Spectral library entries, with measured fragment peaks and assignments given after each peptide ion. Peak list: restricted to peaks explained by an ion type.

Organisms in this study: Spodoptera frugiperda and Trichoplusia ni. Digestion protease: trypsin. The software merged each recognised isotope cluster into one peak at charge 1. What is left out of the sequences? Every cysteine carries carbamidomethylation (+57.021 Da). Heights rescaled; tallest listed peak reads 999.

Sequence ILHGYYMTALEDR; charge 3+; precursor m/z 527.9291
136.076 228 immonium Y
175.119 254 y1
195.088 71 internal HG
199.181 69 a2
266.640 66 y4 2+
290.146 308 y2
358.152 97 internal HGY
364.235 117 b3
419.188 673 y3
421.255 56 b4
521.213 62 internal HGYY
532.273 999 y4
556.326 81 a5
584.321 226 b5
603.310 924 y5
686.347 76 y6-H2O
704.358 977 y6
719.388 343 a6
747.384 704 b6
835.398 103 y7
850.431 98 a7
878.422 273 b7
961.463 215 b8-H2O
979.476 56 b8
980.461 77 y8-H2O
1032.500 82 b9-H2O
1050.516 70 b9
1200.536 76 y10-H2O
1337.597 330 y11-H2O
Match confidence: 0.99